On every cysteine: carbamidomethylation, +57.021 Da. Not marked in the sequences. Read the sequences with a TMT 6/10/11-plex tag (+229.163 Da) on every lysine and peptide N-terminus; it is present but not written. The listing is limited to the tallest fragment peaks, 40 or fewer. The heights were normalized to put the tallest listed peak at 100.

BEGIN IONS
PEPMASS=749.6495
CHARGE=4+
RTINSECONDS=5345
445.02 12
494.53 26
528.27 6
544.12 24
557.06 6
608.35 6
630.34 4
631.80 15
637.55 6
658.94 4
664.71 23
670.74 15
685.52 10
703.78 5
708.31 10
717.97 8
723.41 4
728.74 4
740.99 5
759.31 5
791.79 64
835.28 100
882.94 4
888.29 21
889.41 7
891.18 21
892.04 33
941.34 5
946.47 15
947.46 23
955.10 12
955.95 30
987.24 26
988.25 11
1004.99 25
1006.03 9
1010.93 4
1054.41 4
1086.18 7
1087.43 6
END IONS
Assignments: 835.28 is y(12)++, 791.79 is y(11)++, 955.95 is y(14)++, 987.24 is b(7), 1004.99 is y(15)++, 891.18 is y(13)++, 888.29 is b(6), 946.47 is y(14)-H2O++, 988.25 is b(7) M+1, 685.52 is y(9)++, 708.31 is b(11)++, 889.41 is b(6) M+1, 1086.18 is b(8), 759.31 is b(5), 1054.41 is y(16)++, 630.34 is b(4)
Proposed peptides: {"AQSNEEVVQLSPDEETKDLIHR": "99%"}
PTMs: only the fixed ones; Formula: C122[13C]8H213N33[15N]2O45; Monoisotopic mass: 2994.5664 Da; Error: +0.8 ppm; Source protein: 2-5A-dependent ribonuclease (RNASEL, Q05823); Neutral mass: 2994.569 Da

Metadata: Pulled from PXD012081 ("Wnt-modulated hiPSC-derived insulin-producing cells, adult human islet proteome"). Source organism: Homo sapiens. Conditions of this sample: run type: fraction series; material: hiPSC-derived pancreatic endocrine cells and adult pancreatic islets (mixed in TMT pool); extract: basic pH reversed-phase peptide fraction. enzyme=trypsin. Instrument: Orbitrap Fusion; fragmentation: CID. MS2 resolution: low (0.5 m/z tolerance).